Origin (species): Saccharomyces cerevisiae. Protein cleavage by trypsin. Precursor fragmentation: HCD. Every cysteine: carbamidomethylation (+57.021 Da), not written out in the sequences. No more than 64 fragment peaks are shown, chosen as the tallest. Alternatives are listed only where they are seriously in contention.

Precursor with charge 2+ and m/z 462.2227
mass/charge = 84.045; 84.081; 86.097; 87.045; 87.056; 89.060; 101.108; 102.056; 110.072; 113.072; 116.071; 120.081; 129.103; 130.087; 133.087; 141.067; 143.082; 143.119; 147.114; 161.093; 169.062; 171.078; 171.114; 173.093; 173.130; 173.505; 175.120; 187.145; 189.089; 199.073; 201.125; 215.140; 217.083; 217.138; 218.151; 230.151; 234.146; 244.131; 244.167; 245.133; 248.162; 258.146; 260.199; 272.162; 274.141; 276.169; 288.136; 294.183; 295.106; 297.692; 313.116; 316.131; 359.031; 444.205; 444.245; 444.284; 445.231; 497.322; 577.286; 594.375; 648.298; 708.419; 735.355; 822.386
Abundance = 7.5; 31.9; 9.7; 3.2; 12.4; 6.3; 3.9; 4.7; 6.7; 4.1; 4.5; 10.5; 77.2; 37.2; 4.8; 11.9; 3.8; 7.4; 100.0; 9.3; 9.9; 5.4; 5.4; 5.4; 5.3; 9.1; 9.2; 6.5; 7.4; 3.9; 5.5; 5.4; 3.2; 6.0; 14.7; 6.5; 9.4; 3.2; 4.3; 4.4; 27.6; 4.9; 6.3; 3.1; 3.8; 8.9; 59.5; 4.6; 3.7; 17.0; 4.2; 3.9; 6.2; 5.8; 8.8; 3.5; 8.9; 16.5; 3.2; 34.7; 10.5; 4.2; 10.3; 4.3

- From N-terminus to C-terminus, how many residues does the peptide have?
  It has 9 residues.

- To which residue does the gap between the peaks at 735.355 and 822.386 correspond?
  The residue matching the gap of 87.031 is serine (S), residue mass 87.032.

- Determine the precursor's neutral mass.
  Using (m/z − 1.00728) × 2, the mass is 922.431 Da.

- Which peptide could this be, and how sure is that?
  TSGTSDVEK (prob. 0.98)

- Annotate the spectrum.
  immonium E-18 84.045; immonium K-17 84.081; immonium K 101.108; immonium E 102.056; y1-18 129.103; y1-17 130.087; y1 147.114; a2 161.093; b2-18 171.078; b2 189.089; y2-18 258.146; y5 577.286; y7 735.355; y8 822.386

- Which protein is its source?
  Glucan 1,3-beta-glucosidase (BGL2, P15703), residues 285 to 293.